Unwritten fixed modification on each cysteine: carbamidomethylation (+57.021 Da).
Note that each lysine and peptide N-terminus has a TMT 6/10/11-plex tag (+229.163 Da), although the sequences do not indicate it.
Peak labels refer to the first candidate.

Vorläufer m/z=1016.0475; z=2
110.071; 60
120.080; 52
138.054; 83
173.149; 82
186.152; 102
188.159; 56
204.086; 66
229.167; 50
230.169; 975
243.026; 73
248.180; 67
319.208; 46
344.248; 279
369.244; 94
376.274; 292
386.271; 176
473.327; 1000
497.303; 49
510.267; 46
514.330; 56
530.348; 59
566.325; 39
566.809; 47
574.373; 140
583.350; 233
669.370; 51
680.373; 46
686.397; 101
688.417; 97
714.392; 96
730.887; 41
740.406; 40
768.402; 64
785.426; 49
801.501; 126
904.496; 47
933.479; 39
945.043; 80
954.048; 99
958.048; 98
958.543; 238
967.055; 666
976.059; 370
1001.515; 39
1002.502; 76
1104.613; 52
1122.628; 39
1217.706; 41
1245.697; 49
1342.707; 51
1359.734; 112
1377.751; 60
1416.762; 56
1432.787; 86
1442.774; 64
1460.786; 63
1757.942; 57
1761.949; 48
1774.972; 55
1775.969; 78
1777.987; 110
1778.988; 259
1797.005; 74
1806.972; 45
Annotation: 376.27 [y1 +K] | 473.33 [y2 +P] | 574.37 [y3 +T] | 688.42 [y4 +N] | 801.50 [y5 +L] | 386.27 [b1 +R] | 514.33 [b2 +Q] | 497.30 [b2-NH3] | 583.35 [b3-H3PO4] | 714.39 [b4-H3PO4] | 785.43 [b5-H3PO4] | 510.27 [b7-H3PO4^2+] | 566.81 [b8-H3PO4^2+] | 1245.70 [b9-H3PO4] | 1359.73 [b10-H3PO4] | 680.37 [b10-H3PO4^2+] | 1460.79 [b11-H3PO4] | 967.06 [precursor-H3PO4^2+] | 120.08 [imm(F)] | 230.17 [tag ion]
ID: RQS[+79.9663]MAFSILNTPK (prob. 80%); RQSMAFS[+79.9663]ILNTPK (prob. 15%)
Protein: Nuclear mitotic apparatus protein 1 (NUMA1, Q14980); Observed mass: 2030.080 Da

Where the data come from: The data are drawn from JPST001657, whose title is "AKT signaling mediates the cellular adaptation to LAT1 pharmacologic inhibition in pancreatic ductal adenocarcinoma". The origin of the sample is Homo sapiens. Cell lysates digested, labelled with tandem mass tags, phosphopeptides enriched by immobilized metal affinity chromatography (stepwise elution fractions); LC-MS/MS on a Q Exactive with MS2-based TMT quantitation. Cleavage enzyme: trypsin. The mass spectrometer used for acquisition was Q Exactive.